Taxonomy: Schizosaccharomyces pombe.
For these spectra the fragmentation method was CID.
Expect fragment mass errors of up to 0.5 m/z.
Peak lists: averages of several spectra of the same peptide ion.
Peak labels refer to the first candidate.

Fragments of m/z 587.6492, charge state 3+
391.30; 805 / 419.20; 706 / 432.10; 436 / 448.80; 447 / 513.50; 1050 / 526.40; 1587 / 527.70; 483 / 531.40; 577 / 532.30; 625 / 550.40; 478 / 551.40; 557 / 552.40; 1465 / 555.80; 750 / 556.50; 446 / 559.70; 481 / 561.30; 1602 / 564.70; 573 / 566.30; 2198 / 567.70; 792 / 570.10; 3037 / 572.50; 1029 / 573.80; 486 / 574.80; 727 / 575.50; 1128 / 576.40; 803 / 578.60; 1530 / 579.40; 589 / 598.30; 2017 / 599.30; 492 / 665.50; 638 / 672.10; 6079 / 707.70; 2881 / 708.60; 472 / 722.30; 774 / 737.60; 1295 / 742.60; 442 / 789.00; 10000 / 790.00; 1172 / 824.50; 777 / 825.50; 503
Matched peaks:
m/z 531.40: y5
m/z 448.80: y8 2+ +DIH
m/z 513.50: y9 2+ +E
m/z 570.10: y10 2+ +I
m/z 598.30: y11 2+ +G
m/z 672.10: y12 2+ +F
m/z 707.70: y13 2+ +A
m/z 789.00: y14 2+ +Y
m/z 526.40: y14 3+
m/z 824.50: y15 2+ +A
m/z 419.20: b4
m/z 566.30: b5 +F
m/z 665.50: b12 2+
m/z 391.30: y7 2+ or a4
Assignment: LAYAFGIEDIHVISGR 99%
Modifications: none | Monoisotopic mass: 1759.9257 Da | Cleavages seen: 10 of 15 | Protein match: DNA-directed RNA polymerase III subunit RPC2 (rpc2, Q10233)